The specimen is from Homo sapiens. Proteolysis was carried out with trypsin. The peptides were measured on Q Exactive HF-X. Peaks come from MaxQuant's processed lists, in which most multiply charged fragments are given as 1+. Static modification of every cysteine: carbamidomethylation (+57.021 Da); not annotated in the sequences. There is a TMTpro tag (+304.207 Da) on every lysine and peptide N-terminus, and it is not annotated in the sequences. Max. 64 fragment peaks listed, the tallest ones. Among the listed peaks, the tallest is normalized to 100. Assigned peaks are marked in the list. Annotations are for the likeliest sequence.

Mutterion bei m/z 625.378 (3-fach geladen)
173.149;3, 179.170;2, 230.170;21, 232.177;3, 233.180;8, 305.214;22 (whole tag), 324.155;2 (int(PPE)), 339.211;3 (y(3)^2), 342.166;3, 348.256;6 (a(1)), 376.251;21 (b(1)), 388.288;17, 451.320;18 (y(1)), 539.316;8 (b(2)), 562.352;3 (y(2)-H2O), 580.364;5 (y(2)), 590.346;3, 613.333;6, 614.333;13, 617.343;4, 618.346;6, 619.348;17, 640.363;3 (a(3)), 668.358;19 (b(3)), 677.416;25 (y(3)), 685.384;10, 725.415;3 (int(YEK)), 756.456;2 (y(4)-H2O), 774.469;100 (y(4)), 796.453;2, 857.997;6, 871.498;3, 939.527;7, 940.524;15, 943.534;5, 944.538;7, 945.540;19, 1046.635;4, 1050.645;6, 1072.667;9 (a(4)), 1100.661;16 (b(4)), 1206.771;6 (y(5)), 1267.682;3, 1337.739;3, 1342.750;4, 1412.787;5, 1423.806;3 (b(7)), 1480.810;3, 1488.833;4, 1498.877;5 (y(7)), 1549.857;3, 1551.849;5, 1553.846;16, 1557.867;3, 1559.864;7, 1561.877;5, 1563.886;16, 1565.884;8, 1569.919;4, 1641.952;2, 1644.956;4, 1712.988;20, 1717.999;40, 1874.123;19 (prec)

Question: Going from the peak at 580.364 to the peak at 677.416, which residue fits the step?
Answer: The residue matching the gap of 97.052 is proline (P), residue mass 97.053.

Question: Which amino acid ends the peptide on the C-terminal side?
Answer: K, that is, lysine.

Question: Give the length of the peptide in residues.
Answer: Number of residues: 8.

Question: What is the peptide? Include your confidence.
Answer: AYEKPPEK
Confidence in the match: very high
Not ruled out: -

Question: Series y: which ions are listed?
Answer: y1, y2, y3, y4, y5 and y7.

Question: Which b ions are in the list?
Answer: b1, b2, b3, b4 and b7.